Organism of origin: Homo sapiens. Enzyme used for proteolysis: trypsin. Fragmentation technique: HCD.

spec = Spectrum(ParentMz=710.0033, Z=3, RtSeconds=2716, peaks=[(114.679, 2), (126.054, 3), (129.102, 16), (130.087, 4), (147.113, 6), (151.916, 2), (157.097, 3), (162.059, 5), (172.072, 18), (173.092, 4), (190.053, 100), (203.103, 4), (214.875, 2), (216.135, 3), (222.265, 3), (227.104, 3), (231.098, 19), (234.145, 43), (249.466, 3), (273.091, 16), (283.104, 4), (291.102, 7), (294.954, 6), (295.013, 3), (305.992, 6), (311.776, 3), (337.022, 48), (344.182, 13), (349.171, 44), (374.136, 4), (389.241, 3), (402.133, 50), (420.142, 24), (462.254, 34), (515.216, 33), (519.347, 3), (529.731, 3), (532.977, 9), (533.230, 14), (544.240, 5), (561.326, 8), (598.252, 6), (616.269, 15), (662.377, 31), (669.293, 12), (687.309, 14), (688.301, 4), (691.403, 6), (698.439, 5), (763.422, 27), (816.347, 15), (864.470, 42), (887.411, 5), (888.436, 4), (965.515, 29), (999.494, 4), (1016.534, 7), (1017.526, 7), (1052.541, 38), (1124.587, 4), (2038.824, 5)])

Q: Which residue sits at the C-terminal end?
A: Lysine (K)

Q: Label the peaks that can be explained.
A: 147.113 = y1, 234.145 = y2, 349.171 = y3, 462.254 = y4, 561.326 = y5, 662.377 = y6, 763.422 = y7, 864.470 = y8, 965.515 = y9, 1052.541 = y10, 190.053 = b1, 291.102 = b2, 420.142 = b3, 533.230 = b4, 129.102 = y1-H2O, 130.087 = y1-NH3, 216.135 = y2-H2O, 227.104 = b2-CH4SO, 273.091 = b2-H2O, 402.133 = b3-H2O, 515.216 = b4-H2O, 616.269 = b5-H2O, 687.309 = b6-H2O, 816.347 = b7-H2O, 162.059 = a1, 172.072 = int. GN, 173.092 = int. TA, 203.103 = int. TT, 231.098 = int. TE, 344.182 = int. TEI

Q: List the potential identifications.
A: [Acetyl]-M[Oxidation]TEITAEGNASTTTTVIDSK, very high